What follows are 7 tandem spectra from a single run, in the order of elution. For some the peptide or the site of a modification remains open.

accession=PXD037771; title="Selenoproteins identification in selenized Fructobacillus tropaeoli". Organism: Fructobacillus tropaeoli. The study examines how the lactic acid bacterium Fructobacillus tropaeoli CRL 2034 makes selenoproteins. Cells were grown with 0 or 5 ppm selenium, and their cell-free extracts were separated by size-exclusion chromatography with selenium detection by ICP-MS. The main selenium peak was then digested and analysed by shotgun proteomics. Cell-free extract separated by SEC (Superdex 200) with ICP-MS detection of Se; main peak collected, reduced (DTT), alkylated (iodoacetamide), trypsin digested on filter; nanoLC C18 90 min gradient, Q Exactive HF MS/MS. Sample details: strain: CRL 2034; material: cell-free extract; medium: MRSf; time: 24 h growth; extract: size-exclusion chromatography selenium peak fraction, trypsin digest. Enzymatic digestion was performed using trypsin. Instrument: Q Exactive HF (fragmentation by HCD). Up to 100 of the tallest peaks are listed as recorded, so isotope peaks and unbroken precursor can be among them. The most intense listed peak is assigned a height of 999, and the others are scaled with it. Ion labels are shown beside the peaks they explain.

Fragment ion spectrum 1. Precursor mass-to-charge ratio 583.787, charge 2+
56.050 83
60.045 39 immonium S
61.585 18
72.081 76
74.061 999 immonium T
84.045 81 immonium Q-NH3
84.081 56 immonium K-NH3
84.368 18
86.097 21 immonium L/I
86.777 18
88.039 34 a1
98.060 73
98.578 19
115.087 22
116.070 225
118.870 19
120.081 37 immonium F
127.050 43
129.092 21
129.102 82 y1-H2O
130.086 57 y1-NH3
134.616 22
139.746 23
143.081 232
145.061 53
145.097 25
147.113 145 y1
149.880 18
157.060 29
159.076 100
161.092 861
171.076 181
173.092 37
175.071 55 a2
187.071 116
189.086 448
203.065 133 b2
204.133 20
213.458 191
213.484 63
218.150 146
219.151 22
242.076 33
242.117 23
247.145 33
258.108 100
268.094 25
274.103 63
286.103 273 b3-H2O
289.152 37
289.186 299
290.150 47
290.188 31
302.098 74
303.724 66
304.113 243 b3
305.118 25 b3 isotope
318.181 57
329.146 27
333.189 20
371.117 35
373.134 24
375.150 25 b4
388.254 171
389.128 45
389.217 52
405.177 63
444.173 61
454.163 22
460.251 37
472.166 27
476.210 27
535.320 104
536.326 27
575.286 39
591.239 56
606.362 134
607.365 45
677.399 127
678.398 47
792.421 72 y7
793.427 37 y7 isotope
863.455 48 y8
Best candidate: DSTAALQADFK - 90%
PTMs: none; Calculated mass: 1165.5615 Da; Taxon: Fructobacillus tropaeoli; Order not fixed by the main ion series: D1-S2, A5-F10

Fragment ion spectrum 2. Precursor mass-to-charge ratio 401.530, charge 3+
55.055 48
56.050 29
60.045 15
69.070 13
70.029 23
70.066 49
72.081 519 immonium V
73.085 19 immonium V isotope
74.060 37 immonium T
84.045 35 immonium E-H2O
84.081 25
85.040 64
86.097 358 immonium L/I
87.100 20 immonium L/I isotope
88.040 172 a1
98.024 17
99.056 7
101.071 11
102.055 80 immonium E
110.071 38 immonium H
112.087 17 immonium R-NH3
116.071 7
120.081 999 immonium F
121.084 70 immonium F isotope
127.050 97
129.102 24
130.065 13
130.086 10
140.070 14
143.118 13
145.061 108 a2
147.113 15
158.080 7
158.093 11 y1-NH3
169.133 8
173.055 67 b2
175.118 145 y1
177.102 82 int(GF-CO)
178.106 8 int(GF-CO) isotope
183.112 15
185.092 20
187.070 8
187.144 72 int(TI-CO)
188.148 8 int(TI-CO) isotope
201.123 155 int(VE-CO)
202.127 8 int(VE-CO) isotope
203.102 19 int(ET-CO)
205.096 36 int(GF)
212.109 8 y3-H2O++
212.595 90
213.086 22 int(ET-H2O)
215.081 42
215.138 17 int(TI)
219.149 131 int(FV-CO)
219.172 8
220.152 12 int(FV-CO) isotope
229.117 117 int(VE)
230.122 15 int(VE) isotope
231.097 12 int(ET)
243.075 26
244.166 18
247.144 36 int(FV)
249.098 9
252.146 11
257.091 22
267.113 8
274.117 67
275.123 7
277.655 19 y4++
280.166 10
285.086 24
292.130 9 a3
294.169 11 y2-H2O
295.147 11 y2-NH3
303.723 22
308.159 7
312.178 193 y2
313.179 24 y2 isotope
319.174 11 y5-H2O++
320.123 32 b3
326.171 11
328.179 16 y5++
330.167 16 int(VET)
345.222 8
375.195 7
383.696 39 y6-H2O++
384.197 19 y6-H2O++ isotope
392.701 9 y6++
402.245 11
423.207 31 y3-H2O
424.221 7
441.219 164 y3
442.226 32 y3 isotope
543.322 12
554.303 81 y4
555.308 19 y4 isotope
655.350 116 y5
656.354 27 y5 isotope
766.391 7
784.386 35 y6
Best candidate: DGFVETIEHR - 99%
PTMs: none; Calculated mass: 1201.5728 Da; Taxon: Fructobacillus tropaeoli; Order not fixed by the main ion series: D1-G2

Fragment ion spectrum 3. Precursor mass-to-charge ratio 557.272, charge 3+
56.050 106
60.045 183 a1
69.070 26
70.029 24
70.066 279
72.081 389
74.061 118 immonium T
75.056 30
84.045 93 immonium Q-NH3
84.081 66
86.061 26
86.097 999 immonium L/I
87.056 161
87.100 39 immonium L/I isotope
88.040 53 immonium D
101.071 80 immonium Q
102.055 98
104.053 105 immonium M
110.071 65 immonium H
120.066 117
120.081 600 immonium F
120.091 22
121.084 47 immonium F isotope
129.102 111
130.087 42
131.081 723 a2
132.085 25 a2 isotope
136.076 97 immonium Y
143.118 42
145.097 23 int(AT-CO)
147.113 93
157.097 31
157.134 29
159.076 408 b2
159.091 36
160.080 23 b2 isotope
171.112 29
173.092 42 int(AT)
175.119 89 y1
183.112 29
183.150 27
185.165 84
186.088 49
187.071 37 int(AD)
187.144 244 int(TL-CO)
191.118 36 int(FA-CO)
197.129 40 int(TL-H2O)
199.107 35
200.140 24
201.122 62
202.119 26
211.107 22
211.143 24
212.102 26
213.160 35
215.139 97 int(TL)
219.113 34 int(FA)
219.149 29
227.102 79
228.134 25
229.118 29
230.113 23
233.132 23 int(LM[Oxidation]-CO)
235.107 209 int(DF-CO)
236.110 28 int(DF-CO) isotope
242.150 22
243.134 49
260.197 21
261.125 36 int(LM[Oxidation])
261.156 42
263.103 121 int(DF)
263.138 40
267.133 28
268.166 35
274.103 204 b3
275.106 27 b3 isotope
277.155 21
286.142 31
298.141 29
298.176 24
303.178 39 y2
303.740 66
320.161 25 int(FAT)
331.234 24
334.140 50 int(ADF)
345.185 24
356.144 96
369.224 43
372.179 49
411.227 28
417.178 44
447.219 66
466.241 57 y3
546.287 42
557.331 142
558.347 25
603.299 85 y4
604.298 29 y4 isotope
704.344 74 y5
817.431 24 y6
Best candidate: SADFATLM[Oxidation]ITHYQR - 99%
PTMs: oxidation on M8; Calculated mass: 1668.7930 Da; Order not fixed by the main ion series: S1-A2, F4-M8

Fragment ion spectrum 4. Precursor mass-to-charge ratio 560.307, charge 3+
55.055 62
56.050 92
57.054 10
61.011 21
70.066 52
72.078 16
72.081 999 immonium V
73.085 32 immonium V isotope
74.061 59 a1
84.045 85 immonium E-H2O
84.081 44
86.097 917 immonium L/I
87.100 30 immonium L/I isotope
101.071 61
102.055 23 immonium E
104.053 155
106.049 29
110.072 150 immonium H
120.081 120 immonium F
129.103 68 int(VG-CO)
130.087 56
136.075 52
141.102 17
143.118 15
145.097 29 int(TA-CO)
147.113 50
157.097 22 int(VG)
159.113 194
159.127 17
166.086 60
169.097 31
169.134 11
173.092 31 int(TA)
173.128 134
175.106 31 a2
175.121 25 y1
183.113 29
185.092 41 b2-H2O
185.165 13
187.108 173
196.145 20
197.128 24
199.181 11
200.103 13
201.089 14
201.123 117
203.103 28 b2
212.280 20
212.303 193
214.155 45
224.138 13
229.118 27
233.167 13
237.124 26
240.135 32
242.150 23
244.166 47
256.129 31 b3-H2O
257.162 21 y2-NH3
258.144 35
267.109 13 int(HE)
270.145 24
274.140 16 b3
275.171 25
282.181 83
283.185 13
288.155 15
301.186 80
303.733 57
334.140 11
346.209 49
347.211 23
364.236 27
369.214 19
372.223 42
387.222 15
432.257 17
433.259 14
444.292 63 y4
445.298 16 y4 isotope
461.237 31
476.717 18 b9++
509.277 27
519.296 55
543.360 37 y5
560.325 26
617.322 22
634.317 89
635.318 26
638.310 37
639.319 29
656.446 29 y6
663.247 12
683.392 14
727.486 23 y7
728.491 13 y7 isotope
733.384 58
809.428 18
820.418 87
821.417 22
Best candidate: TTAFHEAGHALVGLVR - 90%
PTMs: none; Calculated mass: 1677.8951 Da; Taxon: Fructobacillus tropaeoli; Order not fixed by the main ion series: F4-H9, G13-V15

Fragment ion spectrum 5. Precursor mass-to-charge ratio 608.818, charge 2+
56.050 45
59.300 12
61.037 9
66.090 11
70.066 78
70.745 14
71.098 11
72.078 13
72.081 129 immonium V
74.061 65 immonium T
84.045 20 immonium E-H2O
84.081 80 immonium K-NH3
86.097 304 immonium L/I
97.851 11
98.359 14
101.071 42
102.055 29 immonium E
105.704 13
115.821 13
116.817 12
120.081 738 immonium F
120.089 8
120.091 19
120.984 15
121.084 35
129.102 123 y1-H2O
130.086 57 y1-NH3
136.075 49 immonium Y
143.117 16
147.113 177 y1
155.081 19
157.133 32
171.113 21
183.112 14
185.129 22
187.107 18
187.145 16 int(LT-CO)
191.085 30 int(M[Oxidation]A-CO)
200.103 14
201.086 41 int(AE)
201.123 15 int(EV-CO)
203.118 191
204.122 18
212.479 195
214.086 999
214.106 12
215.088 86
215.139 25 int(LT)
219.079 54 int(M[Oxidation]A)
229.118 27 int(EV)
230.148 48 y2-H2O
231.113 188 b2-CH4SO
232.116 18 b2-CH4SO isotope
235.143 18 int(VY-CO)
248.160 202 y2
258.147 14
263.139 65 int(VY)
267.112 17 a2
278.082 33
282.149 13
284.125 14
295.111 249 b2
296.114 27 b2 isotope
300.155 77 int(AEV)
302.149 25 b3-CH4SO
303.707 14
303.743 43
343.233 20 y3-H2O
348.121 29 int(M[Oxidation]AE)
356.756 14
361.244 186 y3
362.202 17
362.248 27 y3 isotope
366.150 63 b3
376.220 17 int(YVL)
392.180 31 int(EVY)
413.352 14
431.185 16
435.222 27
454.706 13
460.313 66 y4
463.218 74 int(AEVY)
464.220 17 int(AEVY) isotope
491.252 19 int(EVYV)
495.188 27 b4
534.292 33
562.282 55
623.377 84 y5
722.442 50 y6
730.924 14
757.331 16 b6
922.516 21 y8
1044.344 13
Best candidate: FM[Oxidation]AEVYVLTK - 99%
PTMs: oxidation on M2; Calculated mass: 1215.6209 Da; Taxon: Fructobacillus tropaeoli; Order not fixed by the main ion series: F1-M2

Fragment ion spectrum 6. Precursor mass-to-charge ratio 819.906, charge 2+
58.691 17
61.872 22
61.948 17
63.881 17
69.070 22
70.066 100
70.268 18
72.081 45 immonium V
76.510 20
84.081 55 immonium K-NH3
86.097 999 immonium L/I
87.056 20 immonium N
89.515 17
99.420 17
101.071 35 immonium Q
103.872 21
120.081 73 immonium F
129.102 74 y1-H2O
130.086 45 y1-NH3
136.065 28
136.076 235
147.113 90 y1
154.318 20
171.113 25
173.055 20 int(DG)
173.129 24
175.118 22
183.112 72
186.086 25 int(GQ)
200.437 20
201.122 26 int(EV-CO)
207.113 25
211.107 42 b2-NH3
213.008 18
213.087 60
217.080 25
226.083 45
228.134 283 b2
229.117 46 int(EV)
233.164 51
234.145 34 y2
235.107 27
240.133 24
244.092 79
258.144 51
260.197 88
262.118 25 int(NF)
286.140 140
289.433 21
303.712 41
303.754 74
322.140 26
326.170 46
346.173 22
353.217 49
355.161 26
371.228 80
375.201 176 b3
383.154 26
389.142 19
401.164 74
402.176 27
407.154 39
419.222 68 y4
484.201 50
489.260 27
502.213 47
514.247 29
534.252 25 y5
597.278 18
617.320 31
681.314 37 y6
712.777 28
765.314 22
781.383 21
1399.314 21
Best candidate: LNFINQEVFDGQSK - 99%
PTMs: none; Calculated mass: 1637.8049 Da; Order not fixed by the main ion series: L1-N2, I4-V8, G11-Q12

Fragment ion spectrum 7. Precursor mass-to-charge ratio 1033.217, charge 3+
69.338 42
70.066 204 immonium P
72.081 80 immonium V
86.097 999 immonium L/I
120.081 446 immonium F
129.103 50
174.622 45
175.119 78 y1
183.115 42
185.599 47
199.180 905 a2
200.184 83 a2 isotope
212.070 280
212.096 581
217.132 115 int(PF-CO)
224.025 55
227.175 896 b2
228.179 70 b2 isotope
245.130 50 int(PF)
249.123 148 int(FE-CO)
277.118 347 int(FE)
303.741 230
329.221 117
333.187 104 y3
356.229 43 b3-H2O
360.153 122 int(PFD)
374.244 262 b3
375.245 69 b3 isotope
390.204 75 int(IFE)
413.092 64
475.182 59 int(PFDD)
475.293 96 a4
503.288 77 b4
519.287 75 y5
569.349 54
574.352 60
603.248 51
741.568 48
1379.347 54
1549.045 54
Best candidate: LIFEPFDDQILGAILTNAGHQSVVSVTGR - 60%